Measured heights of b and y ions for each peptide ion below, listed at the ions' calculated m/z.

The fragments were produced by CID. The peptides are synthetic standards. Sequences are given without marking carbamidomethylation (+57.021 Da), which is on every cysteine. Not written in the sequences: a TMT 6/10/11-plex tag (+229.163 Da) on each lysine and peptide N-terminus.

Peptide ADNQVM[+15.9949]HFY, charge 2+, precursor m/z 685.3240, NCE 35
#1 329.150=3 y2
#2 416.234=19 b2
#3 466.208=10 y3
#4 521.253=63 b7²⁺
#5 530.277=3 b3
#6 594.787=100 b8²⁺
#7 613.244=5 y4
#8 658.336=5 b4
#9 757.404=15 b5
#10 840.371=8 y6
#11 904.440=25 b6
#12 954.414=20 y7
#13 1041.499=5 b7

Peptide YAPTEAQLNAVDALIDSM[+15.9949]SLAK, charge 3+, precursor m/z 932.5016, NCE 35
#1 324.218=4 y4²⁺
#2 376.276=100 y1
#3 393.234=12 b1
#4 397.736=6 y5²⁺
#5 447.313=68 y2
#6 464.271=31 b2
#7 498.765=3 y7²⁺
#8 555.307=8 y8²⁺
#9 560.397=25 y3
#10 561.323=14 b3
#11 647.429=44 y4
#12 662.371=21 b4
#13 704.881=7 y11²⁺
#14 754.416=6 y12²⁺
#15 789.934=4 y13²⁺
#16 791.414=14 b5
#17 794.464=25 y5
#18 846.956=21 y14²⁺
#19 862.451=18 b6
#20 881.496=49 y6
#21 903.498=57 y15²⁺
#22 967.527=7 y16²⁺
#23 990.509=19 b7
#24 996.523=54 y7
#25 1067.567=3 y18²⁺
#26 1103.593=24 b8
#27 1109.607=54 y8
#28 1118.091=15 y19²⁺
#29 1166.617=17 y20²⁺
#30 1202.136=3 y21²⁺
#31 1217.636=14 b9
#32 1222.691=7 y9
#33 1288.673=8 b10
#34 1293.729=6 y10
#35 1387.742=28 b11
#36 1408.755=12 y11
#37 1502.769=6 b12
#38 1573.806=21 b13
#39 1578.861=1 y13
#40 1686.890=18 b14
#41 1692.904=1 y14
#42 1799.974=17 b15
#43 1915.001=3 b16

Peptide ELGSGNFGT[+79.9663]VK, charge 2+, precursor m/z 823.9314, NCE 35
#1 359.213=16 b1
#2 376.276=67 y1
#3 430.728=3 y5²⁺
#4 472.297=12 b2
#5 475.344=100 y2
#6 487.749=7 y6²⁺
#7 516.260=3 y7²⁺
#8 529.318=7 b3
#9 588.287=5 y9²⁺
#10 616.350=11 b4
#11 644.829=2 y10²⁺
#12 656.358=9 y3
#13 673.372=6 b5
#14 713.380=10 y4
#15 787.415=19 b6
#16 860.448=2 y5
#17 934.483=16 b7
#18 974.491=4 y6
#19 991.505=9 b8
#20 1031.512=5 y7
#21 1118.544=6 y8
#22 1172.519=7 b9
#23 1175.566=9 y9
#24 1271.587=10 b10
#25 1288.650=8 y10